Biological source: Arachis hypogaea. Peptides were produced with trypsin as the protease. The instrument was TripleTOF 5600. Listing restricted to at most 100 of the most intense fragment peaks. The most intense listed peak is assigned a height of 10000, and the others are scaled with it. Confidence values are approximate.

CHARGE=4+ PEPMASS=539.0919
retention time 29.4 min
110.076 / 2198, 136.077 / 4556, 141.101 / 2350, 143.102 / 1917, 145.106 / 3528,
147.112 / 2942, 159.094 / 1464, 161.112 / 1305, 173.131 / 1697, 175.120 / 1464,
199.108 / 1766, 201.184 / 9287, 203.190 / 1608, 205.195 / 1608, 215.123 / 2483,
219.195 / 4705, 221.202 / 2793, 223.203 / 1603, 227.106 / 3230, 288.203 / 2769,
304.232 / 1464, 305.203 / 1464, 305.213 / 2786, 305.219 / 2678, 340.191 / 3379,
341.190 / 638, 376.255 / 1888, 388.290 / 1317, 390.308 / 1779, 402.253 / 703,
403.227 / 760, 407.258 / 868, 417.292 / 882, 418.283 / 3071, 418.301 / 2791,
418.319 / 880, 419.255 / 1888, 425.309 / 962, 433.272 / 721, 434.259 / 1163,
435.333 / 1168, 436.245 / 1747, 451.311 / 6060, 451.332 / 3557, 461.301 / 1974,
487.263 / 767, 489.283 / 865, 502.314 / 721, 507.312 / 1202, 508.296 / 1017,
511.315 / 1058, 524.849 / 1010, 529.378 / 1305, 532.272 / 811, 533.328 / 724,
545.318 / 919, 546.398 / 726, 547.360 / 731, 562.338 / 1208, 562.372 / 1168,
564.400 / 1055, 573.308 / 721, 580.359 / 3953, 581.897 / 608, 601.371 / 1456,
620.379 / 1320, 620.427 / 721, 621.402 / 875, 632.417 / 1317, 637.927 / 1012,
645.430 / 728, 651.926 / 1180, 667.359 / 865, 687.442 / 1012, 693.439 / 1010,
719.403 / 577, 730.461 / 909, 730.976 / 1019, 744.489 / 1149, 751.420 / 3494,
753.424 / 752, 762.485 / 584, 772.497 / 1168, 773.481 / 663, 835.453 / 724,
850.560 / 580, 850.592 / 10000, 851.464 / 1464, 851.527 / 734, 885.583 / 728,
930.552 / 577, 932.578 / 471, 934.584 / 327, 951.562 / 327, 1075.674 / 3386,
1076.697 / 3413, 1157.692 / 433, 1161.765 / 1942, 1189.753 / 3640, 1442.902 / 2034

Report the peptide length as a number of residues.
The peptide has 11 residues.

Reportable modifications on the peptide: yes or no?
Yes, as follows: an iTRAQ 8-plex tag on the N-terminus, an iTRAQ 8-plex tag on K2 and an iTRAQ 8-plex tag on K11.

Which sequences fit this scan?
[iTRAQ8plex]-LK[iTRAQ8plex]PELLASIEK[iTRAQ8plex]
How sure: secure, 99%

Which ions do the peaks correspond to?
305.213 (whole tag), 390.308 (a_1), 417.292 (b_2-NH3 2+), 418.301 (b_1), 451.311 (y_1), 562.338 (y_2-H2O), 580.359 (y_2), 651.926 (b_6 2+), 687.442 (b_7 2+), 693.439 (y_3), 730.976 (b_8 2+), 850.592 (b_2), 851.527 (y_5), 1076.697 (b_4), 1189.753 (b_5), 1442.902 (b_8-H2O)

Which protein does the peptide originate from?
Malate dehydrogenase (Ahy_B03g066347, A0A445A3S6), residues 328 to 338 (shared; other genes: 1).

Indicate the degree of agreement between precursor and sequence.
Theoretical m/z = 539.0973, thus error = -9.9 ppm.